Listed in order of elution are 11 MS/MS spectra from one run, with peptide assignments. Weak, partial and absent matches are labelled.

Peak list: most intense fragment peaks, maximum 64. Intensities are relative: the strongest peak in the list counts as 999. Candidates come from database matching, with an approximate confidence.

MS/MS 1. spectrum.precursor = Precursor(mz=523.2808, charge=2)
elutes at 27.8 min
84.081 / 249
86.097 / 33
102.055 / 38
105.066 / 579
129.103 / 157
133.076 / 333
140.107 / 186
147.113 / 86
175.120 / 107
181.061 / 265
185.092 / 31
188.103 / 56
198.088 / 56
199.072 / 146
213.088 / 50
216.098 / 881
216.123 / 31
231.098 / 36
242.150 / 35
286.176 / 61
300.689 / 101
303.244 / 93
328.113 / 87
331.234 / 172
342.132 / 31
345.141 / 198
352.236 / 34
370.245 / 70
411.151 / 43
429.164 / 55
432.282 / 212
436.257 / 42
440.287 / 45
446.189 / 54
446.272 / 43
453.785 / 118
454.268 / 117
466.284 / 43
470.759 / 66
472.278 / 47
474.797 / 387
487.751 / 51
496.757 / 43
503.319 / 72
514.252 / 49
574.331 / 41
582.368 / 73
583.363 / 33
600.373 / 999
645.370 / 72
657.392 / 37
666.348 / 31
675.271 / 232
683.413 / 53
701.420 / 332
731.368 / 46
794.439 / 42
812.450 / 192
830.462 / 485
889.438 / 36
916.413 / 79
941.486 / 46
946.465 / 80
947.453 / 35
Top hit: SQETPATK[Propionyl]K
Estimated probability: 0.90
Identified fragments: {"84.081": "Imm-K-NH3", "102.055": "Imm-E", "129.103": "y1-H2O", "147.113": "y1", "188.103": "a2", "198.088": "b2-H2O", "199.072": "b2-NH3", "213.088": "internal ET-H2O", "216.098": "b2", "231.098": "internal ET", "286.176": "internal TK[Propionyl]", "300.689": "y5²⁺", "328.113": "b3-NH3", "331.234": "y2", "345.141": "b3", "429.164": "b4-NH3", "432.282": "y3", "446.189": "b4", "454.268": "internal PATK[Propionyl]", "470.759": "y8-H2O²⁺", "503.319": "y4", "600.373": "y5", "683.413": "y6-H2O", "701.420": "y6", "812.450": "y7-H2O", "830.462": "y7"}

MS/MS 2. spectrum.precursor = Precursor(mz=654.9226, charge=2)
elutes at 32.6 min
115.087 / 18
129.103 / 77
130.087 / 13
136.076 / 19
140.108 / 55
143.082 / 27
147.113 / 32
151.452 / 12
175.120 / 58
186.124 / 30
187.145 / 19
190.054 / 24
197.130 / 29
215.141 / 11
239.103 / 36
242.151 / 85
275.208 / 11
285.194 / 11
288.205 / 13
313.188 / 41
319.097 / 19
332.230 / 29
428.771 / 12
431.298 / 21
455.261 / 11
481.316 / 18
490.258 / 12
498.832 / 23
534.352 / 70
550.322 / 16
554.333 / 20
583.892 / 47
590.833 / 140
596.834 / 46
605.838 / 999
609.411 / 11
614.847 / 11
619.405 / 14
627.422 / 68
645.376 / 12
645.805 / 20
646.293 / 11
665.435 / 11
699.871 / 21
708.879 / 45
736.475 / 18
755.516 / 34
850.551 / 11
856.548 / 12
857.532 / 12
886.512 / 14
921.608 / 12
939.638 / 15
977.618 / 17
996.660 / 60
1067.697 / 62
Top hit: AAVAGK[Propionyl]KPVVGKK
Estimated probability: 0.90
Identified fragments: {"115.087": "a2", "129.103": "y1-H2O", "130.087": "y1-NH3", "143.082": "b2", "147.113": "y1", "242.151": "b3", "275.208": "y2", "285.194": "a4", "313.188": "b4", "332.230": "y3", "431.298": "y4", "481.316": "internal PVVGK", "498.832": "y9²⁺", "534.352": "y10²⁺", "554.333": "b6", "583.892": "y11²⁺", "619.405": "y12²⁺", "627.422": "y6", "755.516": "y7", "939.638": "y8", "977.618": "b10", "996.660": "y9", "1067.697": "y10"}

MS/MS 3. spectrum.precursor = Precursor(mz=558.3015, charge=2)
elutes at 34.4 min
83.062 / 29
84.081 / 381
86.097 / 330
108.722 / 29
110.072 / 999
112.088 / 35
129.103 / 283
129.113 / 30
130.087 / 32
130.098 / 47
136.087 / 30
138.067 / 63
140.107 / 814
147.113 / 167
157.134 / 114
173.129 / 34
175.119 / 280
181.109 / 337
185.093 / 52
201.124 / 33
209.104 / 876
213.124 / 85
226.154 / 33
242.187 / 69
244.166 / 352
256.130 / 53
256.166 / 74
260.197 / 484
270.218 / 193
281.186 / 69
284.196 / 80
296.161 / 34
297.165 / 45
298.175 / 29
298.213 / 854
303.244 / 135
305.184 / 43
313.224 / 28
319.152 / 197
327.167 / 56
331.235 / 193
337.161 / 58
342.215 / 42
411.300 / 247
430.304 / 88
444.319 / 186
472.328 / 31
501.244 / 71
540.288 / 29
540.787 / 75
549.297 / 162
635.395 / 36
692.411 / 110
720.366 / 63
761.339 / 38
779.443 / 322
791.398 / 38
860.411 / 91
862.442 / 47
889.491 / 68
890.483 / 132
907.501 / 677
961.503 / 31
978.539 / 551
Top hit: HAQSGYLK[Propionyl]R
Estimated probability: 0.90
Identified fragments: {"86.097": "Imm-L/I", "110.072": "Imm-H", "112.088": "Imm-R-NH3", "129.113": "Imm-R", "175.119": "y1", "181.109": "a2", "209.104": "b2", "270.218": "internal LK[Propionyl]-CO", "298.213": "internal LK[Propionyl]", "319.152": "b3-H2O", "337.161": "b3", "342.215": "y2-NH3", "472.328": "y3", "549.297": "prec-H2O²⁺", "635.395": "y4", "692.411": "y5", "779.443": "y6", "889.491": "y7-H2O", "890.483": "y7-NH3", "907.501": "y7", "961.503": "y8-NH3", "978.539": "y8"}

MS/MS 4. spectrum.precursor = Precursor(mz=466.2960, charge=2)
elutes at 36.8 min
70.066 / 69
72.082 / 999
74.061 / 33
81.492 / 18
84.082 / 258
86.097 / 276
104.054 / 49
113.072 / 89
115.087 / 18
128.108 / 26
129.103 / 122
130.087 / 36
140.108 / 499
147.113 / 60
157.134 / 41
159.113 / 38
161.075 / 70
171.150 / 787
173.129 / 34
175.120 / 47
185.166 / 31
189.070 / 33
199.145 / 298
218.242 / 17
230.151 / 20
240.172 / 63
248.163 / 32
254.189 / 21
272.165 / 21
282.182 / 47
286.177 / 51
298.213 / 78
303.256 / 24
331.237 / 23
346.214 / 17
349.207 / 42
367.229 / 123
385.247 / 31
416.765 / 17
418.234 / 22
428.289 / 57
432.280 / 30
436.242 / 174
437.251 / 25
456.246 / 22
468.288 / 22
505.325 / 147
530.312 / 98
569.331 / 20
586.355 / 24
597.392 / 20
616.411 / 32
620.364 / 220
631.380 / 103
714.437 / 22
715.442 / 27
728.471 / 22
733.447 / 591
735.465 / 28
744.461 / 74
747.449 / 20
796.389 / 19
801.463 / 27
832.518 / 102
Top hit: VVLK[Propionyl]STTK
Estimated probability: 0.90
Identified fragments: {"72.082": "Imm-V", "74.061": "Imm-T", "84.082": "Imm-K-NH3", "86.097": "Imm-L/I", "129.103": "y1-H2O", "130.087": "y1-NH3", "147.113": "y1", "171.150": "a2", "199.145": "b2", "230.151": "y2-H2O", "248.163": "y2", "298.213": "internal LK[Propionyl]", "349.207": "y3", "367.229": "y6²⁺", "385.247": "internal LK[Propionyl]S", "416.765": "y7²⁺", "418.234": "y4-H2O", "436.242": "y4", "620.364": "y5", "715.442": "y6-H2O", "733.447": "y6", "832.518": "y7"}

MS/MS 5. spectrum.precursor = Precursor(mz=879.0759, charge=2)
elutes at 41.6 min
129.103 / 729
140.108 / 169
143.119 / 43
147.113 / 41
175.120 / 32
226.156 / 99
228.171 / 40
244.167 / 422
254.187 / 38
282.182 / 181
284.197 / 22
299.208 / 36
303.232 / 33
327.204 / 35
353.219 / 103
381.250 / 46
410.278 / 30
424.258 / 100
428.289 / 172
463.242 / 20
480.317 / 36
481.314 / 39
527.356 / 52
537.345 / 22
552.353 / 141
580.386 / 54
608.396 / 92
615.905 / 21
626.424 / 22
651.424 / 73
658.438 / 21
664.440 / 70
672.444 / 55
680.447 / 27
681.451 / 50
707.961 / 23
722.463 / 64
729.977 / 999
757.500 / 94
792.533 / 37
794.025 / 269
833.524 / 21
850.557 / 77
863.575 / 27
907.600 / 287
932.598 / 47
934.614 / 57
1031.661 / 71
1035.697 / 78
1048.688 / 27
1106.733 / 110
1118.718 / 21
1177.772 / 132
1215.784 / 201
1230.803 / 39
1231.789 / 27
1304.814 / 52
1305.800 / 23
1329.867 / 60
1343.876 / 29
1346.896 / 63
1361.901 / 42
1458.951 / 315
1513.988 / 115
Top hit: AK[Propionyl]LKPGAPLKPKLNPK isolated at M+1
Estimated probability: 0.20
Lower-ranked matches: AKLK[Propionyl]PGAPLKPKLNPK isolated at M+1 (confidence 0.05); anything else (confidence 0.75)
Identified fragments under the best match: {"129.103": "y1-H2O", "147.113": "y1", "226.156": "y2-H2O", "228.171": "a2", "244.167": "y2", "480.317": "b4-NH3", "651.424": "b6", "722.463": "b7", "932.598": "b9"}

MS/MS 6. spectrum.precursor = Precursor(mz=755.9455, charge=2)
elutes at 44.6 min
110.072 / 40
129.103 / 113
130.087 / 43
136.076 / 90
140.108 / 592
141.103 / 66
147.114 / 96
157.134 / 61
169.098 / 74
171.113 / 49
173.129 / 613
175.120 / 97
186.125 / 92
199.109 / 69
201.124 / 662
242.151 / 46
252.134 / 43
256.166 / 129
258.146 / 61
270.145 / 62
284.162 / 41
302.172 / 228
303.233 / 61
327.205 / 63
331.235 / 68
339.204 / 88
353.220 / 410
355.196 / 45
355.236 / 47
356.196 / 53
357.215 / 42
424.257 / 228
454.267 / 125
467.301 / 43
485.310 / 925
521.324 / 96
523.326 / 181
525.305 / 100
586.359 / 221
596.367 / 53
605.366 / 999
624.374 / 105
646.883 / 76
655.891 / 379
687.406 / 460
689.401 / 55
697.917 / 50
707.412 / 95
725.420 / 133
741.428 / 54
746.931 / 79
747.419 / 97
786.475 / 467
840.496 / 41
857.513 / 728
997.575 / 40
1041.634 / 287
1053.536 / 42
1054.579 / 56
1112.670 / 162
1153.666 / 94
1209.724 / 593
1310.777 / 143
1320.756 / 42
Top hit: TVTPAK[Propionyl]AVTTPGK[Propionyl]K
Estimated probability: 0.90
Identified fragments: {"129.103": "y1-H2O", "130.087": "y1-NH3", "141.103": "internal PA-CO", "147.114": "y1", "169.098": "internal PA", "171.113": "internal AV", "173.129": "a2", "199.109": "internal TP", "201.124": "b2", "242.151": "internal GK[Propionyl]", "252.134": "internal TPA-H2O", "256.166": "internal AK[Propionyl]", "270.145": "internal TPA", "284.162": "b3-H2O", "302.172": "b3", "327.205": "internal AK[Propionyl]A", "331.235": "y2", "339.204": "internal PGK[Propionyl]", "353.220": "internal PAK[Propionyl]", "355.236": "internal K[Propionyl]AV", "424.257": "internal PAK[Propionyl]A", "454.267": "b9-H2O²⁺", "467.301": "y4-H2O", "485.310": "y4", "521.324": "y9²⁺", "523.326": "internal PAK[Propionyl]AV", "586.359": "y5", "596.367": "y11-H2O²⁺", "605.366": "y11²⁺", "624.374": "internal PAK[Propionyl]AVT", "646.883": "y12-H2O²⁺", "655.891": "y12²⁺", "687.406": "y6", "707.412": "b7-H2O", "725.420": "b7", "786.475": "y7", "857.513": "y8", "1041.634": "y9", "1112.670": "y10", "1209.724": "y11", "1310.777": "y12"}

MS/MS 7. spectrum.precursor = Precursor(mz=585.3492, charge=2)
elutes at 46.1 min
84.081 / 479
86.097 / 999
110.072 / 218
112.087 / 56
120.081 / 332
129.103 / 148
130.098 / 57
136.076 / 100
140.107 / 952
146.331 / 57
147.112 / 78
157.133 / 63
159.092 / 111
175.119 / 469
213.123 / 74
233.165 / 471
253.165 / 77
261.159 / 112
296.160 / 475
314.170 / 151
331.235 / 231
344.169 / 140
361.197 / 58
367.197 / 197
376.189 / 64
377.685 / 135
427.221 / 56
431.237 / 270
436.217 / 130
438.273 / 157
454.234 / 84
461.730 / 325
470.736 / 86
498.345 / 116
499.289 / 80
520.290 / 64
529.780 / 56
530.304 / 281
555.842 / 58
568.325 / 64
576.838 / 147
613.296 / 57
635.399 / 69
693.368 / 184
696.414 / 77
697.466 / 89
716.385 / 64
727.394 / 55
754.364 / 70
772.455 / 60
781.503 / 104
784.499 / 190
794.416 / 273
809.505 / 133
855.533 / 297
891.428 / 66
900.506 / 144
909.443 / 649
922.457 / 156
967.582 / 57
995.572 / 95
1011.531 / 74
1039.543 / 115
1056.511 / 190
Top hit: LRK[Propionyl]QNIWR
Estimated probability: 0.75
Lower-ranked matches: anything else (confidence 0.25)
Identified fragments: {"86.097": "Imm-L/I", "112.087": "Imm-R-NH3", "159.092": "Imm-W", "175.119": "y1", "253.165": "b2-NH3", "344.169": "y2-NH3", "361.197": "y2", "520.290": "y7-NH3²⁺", "576.838": "prec-NH3²⁺", "696.414": "b5", "716.385": "y5", "781.503": "a6", "809.505": "b6", "900.506": "y6", "967.582": "a7", "995.572": "b7"}

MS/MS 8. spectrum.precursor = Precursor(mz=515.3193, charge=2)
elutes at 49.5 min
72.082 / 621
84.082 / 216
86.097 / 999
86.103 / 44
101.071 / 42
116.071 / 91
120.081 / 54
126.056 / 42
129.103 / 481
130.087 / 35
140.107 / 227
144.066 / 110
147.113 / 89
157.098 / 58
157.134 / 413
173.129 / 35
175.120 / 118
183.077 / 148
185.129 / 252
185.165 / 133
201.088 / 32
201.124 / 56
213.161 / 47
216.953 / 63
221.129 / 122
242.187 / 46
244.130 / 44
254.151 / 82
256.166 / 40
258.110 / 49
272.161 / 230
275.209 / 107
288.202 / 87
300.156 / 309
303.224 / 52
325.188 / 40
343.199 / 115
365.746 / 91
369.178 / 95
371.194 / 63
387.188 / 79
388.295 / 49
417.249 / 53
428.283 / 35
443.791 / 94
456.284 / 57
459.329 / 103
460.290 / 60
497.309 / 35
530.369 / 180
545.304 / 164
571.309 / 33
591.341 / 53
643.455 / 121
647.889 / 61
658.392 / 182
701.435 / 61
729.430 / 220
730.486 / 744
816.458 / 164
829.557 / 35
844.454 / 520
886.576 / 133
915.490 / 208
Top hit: K[Propionyl]ALSDAIKK
Estimated probability: 0.65
Lower-ranked matches: anything else (confidence 0.35)
Identified fragments: {"84.082": "Imm-K-NH3", "86.097": "Imm-L/I", "129.103": "y1-H2O", "130.087": "y1-NH3", "147.113": "y1", "157.134": "a1", "254.151": "internal ALS-H2O", "256.166": "b2", "272.161": "internal ALS", "275.209": "y2", "300.156": "internal DAI", "387.188": "internal ALSD", "388.295": "y3", "456.284": "b4", "459.329": "y4", "571.309": "b5"}

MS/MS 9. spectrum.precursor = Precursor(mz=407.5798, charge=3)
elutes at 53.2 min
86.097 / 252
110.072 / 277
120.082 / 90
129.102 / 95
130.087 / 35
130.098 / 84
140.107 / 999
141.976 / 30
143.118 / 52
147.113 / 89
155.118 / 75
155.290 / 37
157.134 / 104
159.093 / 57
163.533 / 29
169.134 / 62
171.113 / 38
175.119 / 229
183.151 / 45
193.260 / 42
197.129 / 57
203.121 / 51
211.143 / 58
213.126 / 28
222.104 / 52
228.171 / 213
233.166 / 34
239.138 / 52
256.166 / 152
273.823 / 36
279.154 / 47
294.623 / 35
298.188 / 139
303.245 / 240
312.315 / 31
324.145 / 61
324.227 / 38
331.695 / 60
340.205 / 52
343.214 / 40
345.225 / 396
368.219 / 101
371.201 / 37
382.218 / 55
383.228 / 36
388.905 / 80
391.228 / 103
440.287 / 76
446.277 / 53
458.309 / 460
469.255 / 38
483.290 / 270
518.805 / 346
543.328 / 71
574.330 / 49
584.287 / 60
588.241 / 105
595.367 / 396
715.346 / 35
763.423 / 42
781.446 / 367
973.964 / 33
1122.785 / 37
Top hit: K[Propionyl]AK[Propionyl]WHLGIR
Estimated probability: 0.85
Lower-ranked matches: [Propionyl]-KAK[Propionyl]WHLGIR (confidence 0.05)
Identified fragments under the best match: {"86.097": "Imm-L/I", "110.072": "Imm-H", "143.118": "internal LG-CO", "157.134": "a1", "159.093": "Imm-W", "171.113": "internal LG", "175.119": "y1", "228.171": "a2", "239.138": "b2-NH3", "256.166": "b2", "298.188": "y5²⁺", "324.145": "internal WH", "345.225": "y3", "382.218": "b5²⁺", "391.228": "y6²⁺", "440.287": "b3", "458.309": "y4", "483.290": "y7²⁺", "518.805": "y8²⁺", "595.367": "y5", "763.423": "b5", "781.446": "y6"}

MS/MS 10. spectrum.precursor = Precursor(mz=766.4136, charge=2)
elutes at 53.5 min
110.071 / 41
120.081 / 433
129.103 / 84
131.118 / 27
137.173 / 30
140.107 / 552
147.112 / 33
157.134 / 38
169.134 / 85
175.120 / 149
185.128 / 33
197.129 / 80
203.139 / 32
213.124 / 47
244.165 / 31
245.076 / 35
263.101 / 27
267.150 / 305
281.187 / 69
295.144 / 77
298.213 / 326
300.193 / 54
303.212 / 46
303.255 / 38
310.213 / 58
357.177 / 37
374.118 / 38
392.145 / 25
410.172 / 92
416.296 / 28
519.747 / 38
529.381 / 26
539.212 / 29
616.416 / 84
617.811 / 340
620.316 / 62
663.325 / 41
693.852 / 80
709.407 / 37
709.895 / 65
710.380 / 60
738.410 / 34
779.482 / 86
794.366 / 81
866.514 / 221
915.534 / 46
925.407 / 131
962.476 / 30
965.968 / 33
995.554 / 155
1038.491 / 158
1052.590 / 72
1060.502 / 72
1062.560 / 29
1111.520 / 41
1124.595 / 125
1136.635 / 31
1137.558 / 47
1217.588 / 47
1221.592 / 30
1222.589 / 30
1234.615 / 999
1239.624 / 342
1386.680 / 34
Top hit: IK[Propionyl]PVLMMNKMDR
Estimated probability: 0.90
Identified fragments: {"175.120": "y1", "281.187": "b2-NH3", "298.213": "b2", "310.213": "internal PVL", "519.747": "y8²⁺", "617.811": "y10²⁺", "663.325": "y5", "794.366": "y6", "925.407": "y7", "1038.491": "y8", "1137.558": "y9", "1217.588": "y10-NH3", "1234.615": "y10"}

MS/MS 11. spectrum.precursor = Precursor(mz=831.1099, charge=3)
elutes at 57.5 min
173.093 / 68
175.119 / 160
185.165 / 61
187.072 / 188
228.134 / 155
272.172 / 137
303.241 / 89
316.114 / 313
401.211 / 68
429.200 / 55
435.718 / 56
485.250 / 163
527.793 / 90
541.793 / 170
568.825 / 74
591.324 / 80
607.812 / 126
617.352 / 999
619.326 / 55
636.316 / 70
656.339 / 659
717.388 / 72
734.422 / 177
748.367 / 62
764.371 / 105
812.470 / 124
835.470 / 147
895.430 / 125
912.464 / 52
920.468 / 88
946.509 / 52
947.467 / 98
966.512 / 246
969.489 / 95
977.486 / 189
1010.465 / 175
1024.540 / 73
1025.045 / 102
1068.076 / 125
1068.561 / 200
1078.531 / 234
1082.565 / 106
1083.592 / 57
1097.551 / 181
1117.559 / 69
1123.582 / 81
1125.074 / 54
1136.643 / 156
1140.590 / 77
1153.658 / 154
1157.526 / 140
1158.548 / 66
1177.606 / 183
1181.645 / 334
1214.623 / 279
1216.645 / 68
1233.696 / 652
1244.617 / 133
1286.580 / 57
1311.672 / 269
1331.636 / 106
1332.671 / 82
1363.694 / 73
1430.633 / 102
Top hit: GAVQSGVDKTK[Propionyl]SVVTGGVQSVMGSR isolated at M+1
Estimated probability: 0.45
Lower-ranked matches: GAVQSGVDK[Propionyl]TKSVVTGGVQSVMGSR isolated at M+1 (confidence 0.30); anything else (confidence 0.25)
Identified fragments under the best match: {"175.119": "y1", "228.134": "b3", "607.812": "b12²⁺", "636.316": "y6", "764.371": "y7", "920.468": "y9", "946.509": "y18²⁺", "977.486": "y10", "1024.540": "y20²⁺", "1025.045": "y20²⁺ 13C", "1068.076": "y21²⁺", "1078.531": "y11", "1123.582": "y22-NH3²⁺", "1177.606": "y12", "1181.645": "y23²⁺", "1214.623": "b12", "1363.694": "y14"}

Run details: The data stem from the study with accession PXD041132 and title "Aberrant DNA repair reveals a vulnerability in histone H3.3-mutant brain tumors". Biological source: Homo sapiens. Experimental condition: strain: U2OS; material: cells (histone gel bands from total extract). Proteins were proteolysed with trypsin. Acquisition: HCD on Q Exactive HF.